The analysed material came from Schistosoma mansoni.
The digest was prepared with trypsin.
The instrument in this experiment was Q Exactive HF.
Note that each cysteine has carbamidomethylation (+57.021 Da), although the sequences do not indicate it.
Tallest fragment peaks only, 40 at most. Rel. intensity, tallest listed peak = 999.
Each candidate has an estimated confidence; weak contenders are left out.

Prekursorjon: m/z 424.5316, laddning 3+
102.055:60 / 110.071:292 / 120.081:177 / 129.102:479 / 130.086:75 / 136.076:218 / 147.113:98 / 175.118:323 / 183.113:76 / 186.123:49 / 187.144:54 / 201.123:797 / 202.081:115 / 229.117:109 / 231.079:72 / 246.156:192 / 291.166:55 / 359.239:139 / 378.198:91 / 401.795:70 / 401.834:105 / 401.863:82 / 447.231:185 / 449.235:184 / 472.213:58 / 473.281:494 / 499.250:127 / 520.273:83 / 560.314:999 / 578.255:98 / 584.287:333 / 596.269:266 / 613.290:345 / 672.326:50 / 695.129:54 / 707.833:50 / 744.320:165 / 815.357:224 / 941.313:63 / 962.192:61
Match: DLEVACHNASR - high, 99%
Mods: only the fixed ones
Monoisotopic mass: 1270.5724 Da
Precursor mass error: +0.4 ppm
Precursor neutral mass: 1270.573 Da
Order not fixed by the main ion series: D1-L2, E3-V4, N8-S10
Marked peaks:
ion	m/z
a2	201.12
y5	584.29
y1	175.12
imm(H)	110.07
y7	815.36
y4	447.23
y6	744.32
b2	229.12
imm(E)	102.06
Apparently also in the isolation window: KSGPENVSNIAR [z=3] - y2 246.16, y3 359.24, y4 473.28, b5 499.25, y5 560.31, b6 613.29